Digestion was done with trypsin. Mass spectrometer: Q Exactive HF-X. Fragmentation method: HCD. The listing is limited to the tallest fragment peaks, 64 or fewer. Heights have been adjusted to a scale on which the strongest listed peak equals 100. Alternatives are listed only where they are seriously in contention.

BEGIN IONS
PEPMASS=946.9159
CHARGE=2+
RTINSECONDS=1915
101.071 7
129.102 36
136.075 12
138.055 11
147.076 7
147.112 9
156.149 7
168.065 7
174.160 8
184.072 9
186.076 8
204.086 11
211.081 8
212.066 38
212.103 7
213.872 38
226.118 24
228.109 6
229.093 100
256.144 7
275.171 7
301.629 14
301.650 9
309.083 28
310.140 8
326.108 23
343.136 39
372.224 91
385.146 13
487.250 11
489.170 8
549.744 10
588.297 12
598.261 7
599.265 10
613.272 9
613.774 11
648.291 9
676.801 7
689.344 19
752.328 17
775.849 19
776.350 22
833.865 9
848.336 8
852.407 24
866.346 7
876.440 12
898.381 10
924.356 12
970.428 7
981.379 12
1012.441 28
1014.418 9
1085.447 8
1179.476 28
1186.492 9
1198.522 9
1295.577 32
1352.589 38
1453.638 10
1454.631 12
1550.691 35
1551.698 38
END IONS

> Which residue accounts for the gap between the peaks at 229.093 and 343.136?
It works out to 114.043, which fits asparagine (N) (residue mass 114.043).

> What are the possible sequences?
NNNPTGPWC[+57.0215]YTTDPQK
Confidence in the match: 0.99

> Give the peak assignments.
  101.071 imm Q
  129.102 y1-18
  136.075 imm Y
  147.112 y1
  211.081 b2-18
  212.066 b2-17
  212.103 int(NP)
  226.118 int(PQ)
  229.093 b2
  275.171 y2
  326.108 b3-17
  343.136 b3
  372.224 y3
  487.250 y4
  588.297 y5
  598.261 b6
  648.291 y10(2+)
  676.801 y11(2+)
  689.344 y6
  775.849 y13(2+)
  776.350 y13(2+) isotope
  852.407 y7
  1012.441 y8
  1198.522 y9
  1295.577 y10
  1352.589 y11
  1453.638 y12
  1454.631 y12 isotope
  1550.691 y13
  1551.698 y13 isotope

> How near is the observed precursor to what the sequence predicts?
The theoretical value, m/z 946.9152, yields a relative error of +0.7 ppm.

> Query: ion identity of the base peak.
The ion b2 gives the peak at m/z 229.093; it corresponds to the first 2 residues (NN), charge 1+.

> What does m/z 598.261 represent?
The peak at m/z 598.261 is the ion b6, which here means the first 6 residues (NNNPTG), charge 1+.

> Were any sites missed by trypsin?
No site was missed.